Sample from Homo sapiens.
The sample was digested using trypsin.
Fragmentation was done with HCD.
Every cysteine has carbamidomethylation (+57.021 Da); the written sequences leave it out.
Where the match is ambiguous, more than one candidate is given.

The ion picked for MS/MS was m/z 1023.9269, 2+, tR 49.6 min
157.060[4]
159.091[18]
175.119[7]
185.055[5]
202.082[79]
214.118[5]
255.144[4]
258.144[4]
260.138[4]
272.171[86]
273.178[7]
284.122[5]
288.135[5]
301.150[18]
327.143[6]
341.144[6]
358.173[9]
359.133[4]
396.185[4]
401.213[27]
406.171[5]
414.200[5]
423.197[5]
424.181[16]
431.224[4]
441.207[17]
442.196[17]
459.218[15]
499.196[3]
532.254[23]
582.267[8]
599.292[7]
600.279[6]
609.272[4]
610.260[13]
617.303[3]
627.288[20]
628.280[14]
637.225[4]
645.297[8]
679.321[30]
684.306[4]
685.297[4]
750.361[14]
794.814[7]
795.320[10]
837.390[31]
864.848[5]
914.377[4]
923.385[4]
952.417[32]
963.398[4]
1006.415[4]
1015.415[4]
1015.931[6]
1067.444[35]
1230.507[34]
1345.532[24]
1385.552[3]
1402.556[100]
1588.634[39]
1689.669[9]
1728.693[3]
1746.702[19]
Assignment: SNVGTWGDYDDSAFMEPR
P(correct): 99%
Alternative assignments: -
Mods: none
Monoisotopic mass: 2045.8425 Da
Precursor mass error: -1.6 ppm
Intensity explained: 86%
Bond coverage: 16 of 17
Observed mass: 2045.839 Da
Order not fixed by the main ion series: S1-N2
Ion assignments:
157.060[4] = unknown
159.091[18] = immonium W
175.119[7] = y(1)
185.055[5] = b(2)-NH3
202.082[79] = b(2)
214.118[5] = int NV
255.144[4] = y(2)-NH3
258.144[4] = int VGT
260.138[4] = int TW-CO
272.171[86] = y(2)
273.178[7] = unknown
284.122[5] = b(3)-NH3
288.135[5] = int TW
301.150[18] = b(3)
327.143[6] = unknown
341.144[6] = b(4)-NH3
358.173[9] = b(4)
359.133[4] = int WGD
396.185[4] = unknown
401.213[27] = y(3)
406.171[5] = unknown
414.200[5] = unknown
423.197[5] = unknown
424.181[16] = unknown
431.224[4] = a(5)
441.207[17] = b(5)-H2O
442.196[17] = b(5)-NH3
459.218[15] = b(5)
499.196[3] = unknown
532.254[23] = y(4)
582.267[8] = unknown
599.292[7] = unknown
600.279[6] = unknown
609.272[4] = unknown
610.260[13] = unknown
617.303[3] = a(6)
627.288[20] = b(6)-H2O
628.280[14] = unknown
637.225[4] = unknown
645.297[8] = b(6)
679.321[30] = y(5)
684.306[4] = b(7)-H2O
685.297[4] = b(7)-NH3
750.361[14] = y(6)
794.814[7] = y(13)++
795.320[10] = y(13)++ isotope
837.390[31] = y(7)
864.848[5] = y(15)-H2O++
914.377[4] = y(16)-H2O++
923.385[4] = y(16)++
952.417[32] = y(8)
963.398[4] = unknown
1006.415[4] = unknown
1015.415[4] = parent-NH3++
1015.931[6] = unknown
1067.444[35] = y(9)
1230.507[34] = y(10)
1345.532[24] = y(11)
1385.552[3] = unknown
1402.556[100] = y(12)
1588.634[39] = y(13)
1689.669[9] = y(14)
1728.693[3] = y(15)-H2O
1746.702[19] = y(15)